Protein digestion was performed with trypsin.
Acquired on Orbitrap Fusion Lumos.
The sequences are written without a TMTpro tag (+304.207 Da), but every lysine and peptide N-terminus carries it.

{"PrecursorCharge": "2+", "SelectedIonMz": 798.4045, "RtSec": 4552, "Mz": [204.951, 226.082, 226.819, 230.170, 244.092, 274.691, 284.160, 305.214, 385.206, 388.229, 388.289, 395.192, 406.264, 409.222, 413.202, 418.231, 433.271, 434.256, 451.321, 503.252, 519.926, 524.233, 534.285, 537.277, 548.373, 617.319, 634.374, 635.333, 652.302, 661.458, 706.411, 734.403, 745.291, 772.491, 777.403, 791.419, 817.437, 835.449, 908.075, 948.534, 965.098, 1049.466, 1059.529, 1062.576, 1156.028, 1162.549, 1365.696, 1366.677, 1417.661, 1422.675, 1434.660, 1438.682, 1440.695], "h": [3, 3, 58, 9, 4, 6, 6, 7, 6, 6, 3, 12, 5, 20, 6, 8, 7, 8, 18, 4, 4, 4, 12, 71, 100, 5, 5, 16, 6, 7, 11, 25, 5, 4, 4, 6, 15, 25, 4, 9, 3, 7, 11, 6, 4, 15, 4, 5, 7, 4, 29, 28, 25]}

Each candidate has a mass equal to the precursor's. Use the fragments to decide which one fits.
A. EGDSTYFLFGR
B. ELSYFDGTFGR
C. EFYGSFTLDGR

It is B, ELSYFDGTFGR.

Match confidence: secure
Fragment matches: 305.214: whole tag | 406.264: a1 | 434.256: b1 | 537.277: y5 | 634.374: b3 | 652.302: y6 | 1049.466: y9 | 1059.529: b6 | 1162.549: y10